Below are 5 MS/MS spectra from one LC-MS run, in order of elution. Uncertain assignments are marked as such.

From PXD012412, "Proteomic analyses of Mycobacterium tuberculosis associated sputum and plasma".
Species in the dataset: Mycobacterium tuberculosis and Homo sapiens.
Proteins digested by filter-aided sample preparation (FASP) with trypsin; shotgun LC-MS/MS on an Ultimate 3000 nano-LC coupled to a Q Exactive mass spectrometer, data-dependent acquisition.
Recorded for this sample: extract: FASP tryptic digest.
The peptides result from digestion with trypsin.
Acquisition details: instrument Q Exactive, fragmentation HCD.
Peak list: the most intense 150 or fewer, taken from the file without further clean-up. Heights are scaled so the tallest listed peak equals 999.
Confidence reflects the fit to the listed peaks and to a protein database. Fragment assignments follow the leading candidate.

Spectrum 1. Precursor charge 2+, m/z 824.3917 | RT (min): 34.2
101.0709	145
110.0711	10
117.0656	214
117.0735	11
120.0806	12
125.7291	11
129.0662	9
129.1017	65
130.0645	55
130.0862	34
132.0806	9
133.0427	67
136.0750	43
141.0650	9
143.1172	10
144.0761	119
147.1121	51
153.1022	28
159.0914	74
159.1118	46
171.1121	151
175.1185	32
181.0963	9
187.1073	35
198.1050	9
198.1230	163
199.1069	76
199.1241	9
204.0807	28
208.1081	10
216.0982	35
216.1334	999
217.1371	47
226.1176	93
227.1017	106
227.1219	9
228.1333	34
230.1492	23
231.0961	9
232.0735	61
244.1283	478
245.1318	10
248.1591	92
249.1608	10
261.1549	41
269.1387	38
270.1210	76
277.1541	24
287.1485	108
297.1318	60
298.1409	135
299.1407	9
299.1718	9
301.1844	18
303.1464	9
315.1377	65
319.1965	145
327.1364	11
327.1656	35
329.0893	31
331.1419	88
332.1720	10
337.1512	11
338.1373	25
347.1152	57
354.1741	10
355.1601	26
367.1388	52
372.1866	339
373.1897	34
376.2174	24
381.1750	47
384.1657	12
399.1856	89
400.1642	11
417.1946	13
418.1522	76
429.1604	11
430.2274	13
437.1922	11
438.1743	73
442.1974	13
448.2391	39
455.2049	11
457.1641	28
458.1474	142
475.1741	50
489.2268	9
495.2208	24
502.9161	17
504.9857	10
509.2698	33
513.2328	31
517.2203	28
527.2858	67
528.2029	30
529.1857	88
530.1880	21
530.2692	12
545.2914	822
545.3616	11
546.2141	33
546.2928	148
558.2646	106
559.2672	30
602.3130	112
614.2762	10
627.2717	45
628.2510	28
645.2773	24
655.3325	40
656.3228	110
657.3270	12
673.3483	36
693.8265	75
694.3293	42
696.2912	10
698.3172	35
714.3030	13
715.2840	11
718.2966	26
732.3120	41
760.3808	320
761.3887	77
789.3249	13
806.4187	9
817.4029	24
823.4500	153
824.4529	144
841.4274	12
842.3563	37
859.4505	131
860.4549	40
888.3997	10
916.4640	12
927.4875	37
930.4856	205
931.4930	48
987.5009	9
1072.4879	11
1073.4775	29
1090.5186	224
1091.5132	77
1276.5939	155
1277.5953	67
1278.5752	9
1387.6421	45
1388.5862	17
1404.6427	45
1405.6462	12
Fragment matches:
101.0709 immonium Q
117.0656 a1
129.1017 y1-18
130.0862 y1-17
133.0427 immonium C(cam)
143.1172 int(AV-28)
147.1121 y1
159.0914 immonium W
159.1118 int(VS-28)
171.1121 int(AV)
187.1073 int(VS)
199.1069 int(PE-28)
204.0807 int(C[Carbamidomethyl]A-28)
216.0982 int(SQ)
216.1334 a2
217.1371 a2 13C
226.1176 b2-18
227.1017 int(PE)
227.1219 b2-18 13C
228.1333 int(VQ)
230.1492 y2-18
232.0735 int(C[Carbamidomethyl]A)
244.1283 b2
245.1318 b2 13C
248.1591 y2
249.1608 y2 13C
298.1409 int(PEA)
301.1844 y3-18
319.1965 y3
331.1419 int(C[Carbamidomethyl]AV)
347.1152 int(WC[Carbamidomethyl])
354.1741 b3-18
355.1601 b3-17
372.1866 b3
373.1897 b3 13C
399.1856 int(PEAT)
418.1522 int(WC[Carbamidomethyl]A)
430.2274 y8^2+
448.2391 y4
475.1741 int(QWC[Carbamidomethyl])
517.2203 int(WC[Carbamidomethyl]AV)
527.2858 y5-18
530.2692 a4
545.2914 y5
546.2141 int(QWC[Carbamidomethyl]A)
546.2928 y5 13C
558.2646 b4
559.2672 b4 13C
655.3325 y6-18
656.3228 y6-17
657.3270 y6-17 13C
673.3483 y6
693.8265 y12-18^2+
694.3293 y12-18^2+ 13C
718.2966 b5
760.3808 y7
761.3887 y7 13C
789.3249 b6
859.4505 y8
860.4549 y8 13C
888.3997 b7
930.4856 y9
931.4930 y9 13C
1090.5186 y10
1091.5132 y10 13C
1276.5939 y11
1277.5953 y11 13C
1404.6427 y12
1405.6462 y12 13C
Best candidate: [Carbamidomethyl]-SVQWC[Carbamidomethyl]AVSQPEATK
Confidence: fair
Measured neutral mass: 1646.769 Da

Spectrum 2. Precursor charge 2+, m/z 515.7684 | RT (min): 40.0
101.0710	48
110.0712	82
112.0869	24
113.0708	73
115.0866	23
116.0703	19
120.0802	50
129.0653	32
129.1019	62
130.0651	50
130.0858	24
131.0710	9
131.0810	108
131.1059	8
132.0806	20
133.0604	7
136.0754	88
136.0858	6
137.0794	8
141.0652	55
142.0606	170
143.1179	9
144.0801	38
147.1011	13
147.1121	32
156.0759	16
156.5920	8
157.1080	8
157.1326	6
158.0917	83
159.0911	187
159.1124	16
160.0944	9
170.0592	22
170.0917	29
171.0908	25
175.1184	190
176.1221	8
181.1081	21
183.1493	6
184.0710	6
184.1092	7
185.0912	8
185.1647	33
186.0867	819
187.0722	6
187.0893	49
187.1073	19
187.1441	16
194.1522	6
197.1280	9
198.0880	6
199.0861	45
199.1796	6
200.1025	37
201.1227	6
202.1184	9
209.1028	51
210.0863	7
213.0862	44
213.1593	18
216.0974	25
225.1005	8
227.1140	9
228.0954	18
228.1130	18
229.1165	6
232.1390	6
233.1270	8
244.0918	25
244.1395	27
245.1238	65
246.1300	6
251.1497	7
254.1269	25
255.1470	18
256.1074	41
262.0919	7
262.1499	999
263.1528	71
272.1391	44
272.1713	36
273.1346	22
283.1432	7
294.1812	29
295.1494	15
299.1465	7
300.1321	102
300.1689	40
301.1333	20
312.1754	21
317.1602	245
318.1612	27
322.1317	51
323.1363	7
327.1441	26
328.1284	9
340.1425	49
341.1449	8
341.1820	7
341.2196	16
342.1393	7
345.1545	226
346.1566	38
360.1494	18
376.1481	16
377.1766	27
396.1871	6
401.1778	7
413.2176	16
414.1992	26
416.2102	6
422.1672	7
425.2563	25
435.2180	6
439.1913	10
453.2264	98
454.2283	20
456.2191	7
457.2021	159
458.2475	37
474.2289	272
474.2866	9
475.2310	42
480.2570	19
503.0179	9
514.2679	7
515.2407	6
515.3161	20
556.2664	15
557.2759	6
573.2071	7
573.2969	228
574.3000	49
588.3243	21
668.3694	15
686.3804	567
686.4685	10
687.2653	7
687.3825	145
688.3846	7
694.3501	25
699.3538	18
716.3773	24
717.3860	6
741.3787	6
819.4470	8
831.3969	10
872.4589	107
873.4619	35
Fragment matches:
112.0869 immonium R-17
131.0810 a1
157.1080 y1-18
158.0917 y1-17
159.0911 immonium W
160.0944 immonium W 13C
175.1184 y1
176.1221 y1 13C
185.0912 int(PD-28)
185.1647 int(LV-28)
197.1280 int(VP)
213.0862 int(PD)
213.1593 int(LV)
244.1395 y2-18
245.1238 y2-17
246.1300 y2-17 13C
262.1499 y2
263.1528 y2 13C
300.1689 int(WL)
317.1602 a2
318.1612 a2 13C
327.1441 b2-18
345.1545 b2
346.1566 b2 13C
360.1494 y3-17
377.1766 y3
456.2191 y4-18
457.2021 y4-17
474.2289 y4
475.2310 y4 13C
556.2664 y5-17
573.2969 y5
574.3000 y5 13C
668.3694 y6-18
686.3804 y6
687.3825 y6 13C
688.3846 y6 13C2
872.4589 y7
873.4619 y7 13C
Best candidate: [Carbamidomethyl]-TWLVPDSR
Confidence: good
PTMs: carbamidomethylation on the N-terminus
Molecular formula: C46H71N13O14
Calculated monoisotopic mass: 1029.5243 Da
Cleavages seen: 7 of 7
From protein: Mucin-5B (MUC5B, Q9HC84)
Protein's organism: Homo sapiens
Measured neutral mass: 1029.522 Da
Order taken from the database: none

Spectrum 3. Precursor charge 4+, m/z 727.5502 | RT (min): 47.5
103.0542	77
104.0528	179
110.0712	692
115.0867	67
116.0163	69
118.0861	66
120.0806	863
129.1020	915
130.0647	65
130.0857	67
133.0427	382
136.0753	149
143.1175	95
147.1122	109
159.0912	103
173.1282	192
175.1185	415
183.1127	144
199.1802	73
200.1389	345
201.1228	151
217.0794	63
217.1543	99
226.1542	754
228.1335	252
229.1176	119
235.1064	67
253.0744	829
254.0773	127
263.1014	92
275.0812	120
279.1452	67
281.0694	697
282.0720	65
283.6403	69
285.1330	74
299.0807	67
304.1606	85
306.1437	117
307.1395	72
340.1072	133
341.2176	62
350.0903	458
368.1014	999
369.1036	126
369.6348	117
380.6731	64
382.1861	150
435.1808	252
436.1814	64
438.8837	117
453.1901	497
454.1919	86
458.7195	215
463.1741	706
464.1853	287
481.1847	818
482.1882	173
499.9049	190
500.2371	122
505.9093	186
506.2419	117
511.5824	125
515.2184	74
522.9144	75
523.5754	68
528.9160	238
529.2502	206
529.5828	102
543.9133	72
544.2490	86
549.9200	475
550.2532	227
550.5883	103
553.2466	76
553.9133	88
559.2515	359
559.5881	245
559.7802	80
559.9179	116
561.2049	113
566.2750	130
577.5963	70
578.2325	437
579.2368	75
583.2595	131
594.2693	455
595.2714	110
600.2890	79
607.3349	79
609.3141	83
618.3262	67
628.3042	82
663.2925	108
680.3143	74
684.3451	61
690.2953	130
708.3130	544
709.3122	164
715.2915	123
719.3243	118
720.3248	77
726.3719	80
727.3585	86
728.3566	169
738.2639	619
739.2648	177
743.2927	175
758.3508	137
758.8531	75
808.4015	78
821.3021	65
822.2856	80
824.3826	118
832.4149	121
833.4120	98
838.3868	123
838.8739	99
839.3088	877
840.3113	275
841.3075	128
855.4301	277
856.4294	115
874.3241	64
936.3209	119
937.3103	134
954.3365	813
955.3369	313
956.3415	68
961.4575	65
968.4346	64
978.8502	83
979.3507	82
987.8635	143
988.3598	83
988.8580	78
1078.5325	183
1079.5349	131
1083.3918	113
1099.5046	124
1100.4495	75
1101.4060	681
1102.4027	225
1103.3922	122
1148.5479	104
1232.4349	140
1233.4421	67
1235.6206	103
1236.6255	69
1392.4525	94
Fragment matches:
104.0528 immonium M
110.0712 immonium H
116.0163 a1
120.0806 immonium F
133.0427 immonium C(cam)
173.1282 int(SI-28)
175.1185 y1
183.1127 int(SI-18)
200.1389 int(IN-28)
201.1228 int(SI)
217.0794 int(DT)
226.1542 int(PK)
228.1335 int(IN)
235.1064 int(FD-28)
253.0744 a2
254.0773 a2 13C
263.1014 int(FD)
275.0812 int(NC[Carbamidomethyl])
281.0694 b2
282.0720 b2 13C
285.1330 int(FH)
304.1606 y2
340.1072 a3
341.2176 int(IIN)
350.0903 b3-18
368.1014 b3
369.1036 b3 13C
369.6348 y5^2+
382.1861 int(PFH)
438.8837 b11^3+
453.1901 a4
454.1919 a4 13C
458.7195 b8-17^2+
463.1741 b4-18
464.1853 y3
481.1847 b4
482.1882 b4 13C
505.9093 b13^3+
506.2419 b13^3+ 13C
559.2515 b14^3+
559.5881 b14^3+ 13C
559.9179 b14^3+ 13C2
561.2049 y4-17
566.2750 a5
578.2325 y4
579.2368 y4 13C
583.2595 int(PFHSN)
594.2693 b5
595.2714 b5 13C
607.3349 int(PKPFH)
680.3143 a6
690.2953 b17^3+
708.3130 b6
709.3122 b6 13C
738.2639 y5
739.2648 y5 13C
743.2927 int(PFHSNC[Carbamidomethyl])
821.3021 y6-18
822.2856 y6-17
839.3088 y6
840.3113 y6 13C
841.3075 y6 13C2
936.3209 y7-18
937.3103 y7-17
954.3365 y7
955.3369 y7 13C
956.3415 y7 13C2
987.8635 y15^2+
988.3598 y15^2+ 13C
988.8580 y15^2+ 13C2
1083.3918 y8-18
1100.4495 y17^2+
1101.4060 y8
1102.4027 y8 13C
1232.4349 y9
1233.4421 y9 13C
Best candidate: C[Pyro-carbamidomethyl]HSIINPKPFHSNC[Carbamidomethyl]MFDTC[Carbamidomethyl]NC[Carbamidomethyl]ER
Confidence: fair
Measured neutral mass: 2906.172 Da

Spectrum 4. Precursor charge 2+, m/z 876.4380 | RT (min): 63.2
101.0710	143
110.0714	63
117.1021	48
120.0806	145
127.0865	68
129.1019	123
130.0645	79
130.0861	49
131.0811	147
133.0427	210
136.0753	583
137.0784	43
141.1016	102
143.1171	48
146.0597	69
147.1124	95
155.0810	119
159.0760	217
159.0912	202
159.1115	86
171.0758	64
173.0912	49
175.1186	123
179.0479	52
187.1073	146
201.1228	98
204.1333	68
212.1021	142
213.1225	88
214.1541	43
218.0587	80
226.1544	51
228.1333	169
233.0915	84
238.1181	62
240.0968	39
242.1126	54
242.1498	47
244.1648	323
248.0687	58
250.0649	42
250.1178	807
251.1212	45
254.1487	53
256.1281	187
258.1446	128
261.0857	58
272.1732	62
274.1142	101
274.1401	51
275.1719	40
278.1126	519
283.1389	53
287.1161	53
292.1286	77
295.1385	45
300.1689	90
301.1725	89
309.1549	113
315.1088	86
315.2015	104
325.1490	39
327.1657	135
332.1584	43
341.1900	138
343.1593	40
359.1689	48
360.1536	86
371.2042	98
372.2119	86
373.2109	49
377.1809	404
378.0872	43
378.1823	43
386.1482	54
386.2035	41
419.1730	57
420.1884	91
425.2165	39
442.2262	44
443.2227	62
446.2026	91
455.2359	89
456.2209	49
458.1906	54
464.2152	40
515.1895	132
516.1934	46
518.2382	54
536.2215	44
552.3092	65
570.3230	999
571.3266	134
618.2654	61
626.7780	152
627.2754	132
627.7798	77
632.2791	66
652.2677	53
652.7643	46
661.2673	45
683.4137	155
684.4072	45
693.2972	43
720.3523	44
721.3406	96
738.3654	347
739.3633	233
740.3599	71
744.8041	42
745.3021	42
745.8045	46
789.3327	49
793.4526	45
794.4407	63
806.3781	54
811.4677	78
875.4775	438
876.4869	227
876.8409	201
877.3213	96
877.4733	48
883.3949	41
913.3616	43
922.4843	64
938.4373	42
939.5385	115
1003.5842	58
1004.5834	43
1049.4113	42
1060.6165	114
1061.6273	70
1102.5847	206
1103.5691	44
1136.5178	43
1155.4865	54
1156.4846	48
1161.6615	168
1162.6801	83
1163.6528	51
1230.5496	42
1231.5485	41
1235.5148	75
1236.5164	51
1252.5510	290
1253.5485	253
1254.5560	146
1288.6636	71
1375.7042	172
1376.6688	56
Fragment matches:
101.0710 immonium Q
127.0865 int(PG-28)
129.1019 y1-18
130.0861 y1-17
131.0811 int(GT-28)
136.0753 immonium Y
137.0784 immonium Y 13C
147.1124 y1
155.0810 int(PG)
159.0760 int(GT)
159.0912 immonium W
159.1115 int(VS-28)
173.0912 int(TA)
187.1073 int(VS)
214.1541 int(QL-28)
226.1544 y2-18
238.1181 int(PGT-18)
242.1498 int(QL)
244.1648 y2
250.1178 a2
251.1212 a2 13C
256.1281 int(PGT)
261.0857 b2-17
278.1126 b2
292.1286 int(YQ)
315.2015 y3
327.1657 int(PGTA)
359.1689 b3-18
360.1536 b3-17
377.1809 b3
378.1823 b3 13C
420.1884 int(YQQ)
446.2026 b4-18
464.2152 b4
552.3092 y6-18
570.3230 y6
571.3266 y6 13C
632.2791 b5-18
793.4526 y8-18
794.4407 y8-17
811.4677 y8
1102.5847 y10
1288.6636 y11
1375.7042 y12
Best candidate: NYVSWYQQLPGTAPK
Confidence: firm
PTMs: none
Molecular formula: C82H118N20O23
Calculated monoisotopic mass: 1750.8679 Da
Cleavages seen: 9 of 14
From protein: Immunoglobulin lambda variable 1-51 (IGLV1-51, P01701)
Protein's organism: Homo sapiens
Measured neutral mass: 1750.861 Da
Peptide ends: one end was not made by the enzyme
Order taken from the database: N1-Y2, Y6-Q7, Q8-L9, P10-T12

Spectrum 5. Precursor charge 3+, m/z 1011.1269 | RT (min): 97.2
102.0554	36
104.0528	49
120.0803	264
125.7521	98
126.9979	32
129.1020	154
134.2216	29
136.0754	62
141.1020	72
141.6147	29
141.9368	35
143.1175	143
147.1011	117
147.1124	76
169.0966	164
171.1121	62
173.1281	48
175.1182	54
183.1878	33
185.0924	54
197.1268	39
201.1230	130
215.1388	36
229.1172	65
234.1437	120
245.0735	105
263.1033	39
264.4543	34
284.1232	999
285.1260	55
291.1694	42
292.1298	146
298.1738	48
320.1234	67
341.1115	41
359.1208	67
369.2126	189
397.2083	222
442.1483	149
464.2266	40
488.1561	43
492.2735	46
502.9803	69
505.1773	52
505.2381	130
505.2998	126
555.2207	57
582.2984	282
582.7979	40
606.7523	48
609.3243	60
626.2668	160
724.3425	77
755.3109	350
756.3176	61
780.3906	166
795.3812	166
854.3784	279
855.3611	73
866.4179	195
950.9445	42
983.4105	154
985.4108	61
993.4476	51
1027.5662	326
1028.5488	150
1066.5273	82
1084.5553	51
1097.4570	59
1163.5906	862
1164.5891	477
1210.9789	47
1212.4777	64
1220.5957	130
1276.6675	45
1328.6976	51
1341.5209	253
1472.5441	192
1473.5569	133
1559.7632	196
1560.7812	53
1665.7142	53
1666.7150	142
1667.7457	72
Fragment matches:
102.0554 immonium E
104.0528 immonium M
120.0803 immonium F
129.1020 y1-18
141.1020 int(PA-28)
147.1124 y1
169.0966 int(PA)
173.1281 int(SL-28)
185.0924 int(PS)
201.1230 int(SL)
229.1172 int(EV)
234.1437 y2
245.0735 int(DE)
284.1232 int(PAD)
285.1260 int(PAD) 13C
298.1738 int(LPS)
369.2126 int(PSLA)
397.2083 int(PADL)
442.1483 b3
488.1561 int(ENDE)
555.2207 b4
582.2984 y11^2+
582.7979 y11^2+ 13C
606.7523 b10^2+
609.3243 y5
626.2668 b5
724.3425 y6
755.3109 b6
756.3176 b6 13C
780.3906 y15^2+
795.3812 y7
854.3784 b7
866.4179 y8
983.4105 b8
1066.5273 y10
1097.4570 b9
1163.5906 y11
1164.5891 y11 13C
1212.4777 b10
1276.6675 y12
1341.5209 b11
1472.5441 b12
1473.5569 b12 13C
1559.7632 y15
Best candidate: [Carbamidomethyl]-SHC[Carbamidomethyl]IAEVENDEMPADLPSLAADFVESK
Confidence: tentative
Close rivals: SH[Carbamidomethyl]C[Carbamidomethyl]IAEVENDEMPADLPSLAADFVESK (speculative)
The doubt is over which residue is modified.
Measured neutral mass: 3030.359 Da